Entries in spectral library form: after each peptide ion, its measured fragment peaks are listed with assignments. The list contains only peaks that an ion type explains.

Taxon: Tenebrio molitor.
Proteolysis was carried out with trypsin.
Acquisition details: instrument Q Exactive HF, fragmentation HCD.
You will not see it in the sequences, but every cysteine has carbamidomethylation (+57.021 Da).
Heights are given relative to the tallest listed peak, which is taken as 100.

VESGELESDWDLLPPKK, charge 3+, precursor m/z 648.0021
129.103 : 25% <y1-H2O>
130.087 : 8% <y1-NH3>
147.113 : 14% <y1>
159.092 : 21% <imm. W>
201.124 : 49% <a2>
229.118 : 27% <b2>
274.102 : 15% <internal-ESG>
323.208 : 12% <internal-PPK>
372.263 : 11% <y3>
387.189 : 9% <internal-SGEL>
451.306 : 6% <y4-H2O>
469.314 : 100% <y4>
582.401 : 7% <y5>
695.480 : 5% <y6>
810.524 : 7% <y7>
996.601 : 6% <y8>
1198.645 : 11% <y10>
1327.694 : 6% <y11>
Confidence: 0.90

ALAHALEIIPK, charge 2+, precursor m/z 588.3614
110.072 : 31% <imm. H>
129.102 : 69% <y1-H2O>
130.086 : 15% <y1-NH3>
147.113 : 39% <y1>
157.133 : 13% <a2>
185.129 : 13% <b2>
226.155 : 20% <y2-H2O>
244.166 : 100% <y2>
393.222 : 11% <b4>
464.262 : 15% <b5>
706.389 : 40% <b7>
819.474 : 30% <b8>
Confidence: 0.99

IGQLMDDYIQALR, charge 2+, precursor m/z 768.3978
136.076 : 60% <imm. Y>
143.118 : 32% <a2>
171.113 : 37% <b2>
175.119 : 100% <y1>
271.176 : 30% <a3>
299.171 : 83% <b3>
763.452 : 30% <y6>
878.476 : 39% <y7>
993.499 : 72% <y8>
1124.539 : 93% <y9>
1237.628 : 46% <y10>
Confidence: 0.99

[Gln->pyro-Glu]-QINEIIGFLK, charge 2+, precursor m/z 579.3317
120.081 : 26% <imm. F>
129.102 : 26% <y1-H2O>
130.086 : 19% <y1-NH3>
147.113 : 46% <y1>
177.102 : 4% <internal-GF-CO>
197.128 : 70% <a2>
199.180 : 6% <internal-II-CO>
205.097 : 11% <internal-GF>
216.098 : 10% <internal-NE-CO>
225.123 : 27% <b2>
226.082 : 33% <internal-NE-H2O>
227.175 : 6% <internal-II>
228.134 : 4% <internal-IN>
242.186 : 9% <y2-H2O>
244.093 : 84% <internal-NE>
260.197 : 50% <y2>
284.196 : 5% <internal-IIG>
311.170 : 10% <a3>
318.180 : 35% <internal-IGF>
339.166 : 74% <b3>
357.175 : 10% <internal-INE>
407.266 : 15% <y3>
431.266 : 14% <internal-IIGF>
440.214 : 10% <a4>
451.181 : 22% <b4-NH3>
464.286 : 98% <y4>
468.208 : 67% <b4>
553.297 : 7% <a5>
577.370 : 100% <y5>
581.294 : 8% <b5>
690.454 : 52% <y6>
801.485 : 8% <y7-H2O>
819.498 : 16% <y7>
933.534 : 4% <y8>
Confidence: 0.99

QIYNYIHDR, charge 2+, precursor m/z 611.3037
110.072 : 4% <imm. H>
136.076 : 57% <imm. Y>
175.119 : 45% <y1>
214.155 : 66% <a2>
224.139 : 20% <b2-H2O>
225.122 : 4% <b2-NH3>
242.149 : 13% <b2>
250.117 : 4% <internal-YN-CO>
253.093 : 3% <internal-HD>
278.113 : 25% <internal-YN>
290.145 : 14% <y2>
387.202 : 4% <b3-H2O>
388.187 : 5% <b3-NH3>
409.199 : 5% <y6^2+>
410.178 : 7% <y3-NH3>
427.204 : 40% <y3>
441.176 : 4% <internal-YNY>
482.222 : 4% <y7-NH3^2+>
490.735 : 7% <y7^2+>
501.244 : 4% <b4-H2O>
502.232 : 8% <b4-NH3>
540.289 : 32% <y4>
602.298 : 34% <precursor-H2O^2+>
664.308 : 4% <b5-H2O>
665.294 : 11% <b5-NH3>
703.352 : 30% <y5>
777.391 : 3% <b6-H2O>
800.365 : 7% <y6-NH3>
817.395 : 41% <y6>
963.433 : 10% <y7-NH3>
980.458 : 100% <y7>
1029.479 : 3% <b8-H2O>
1093.531 : 6% <y8>
Confidence: 0.99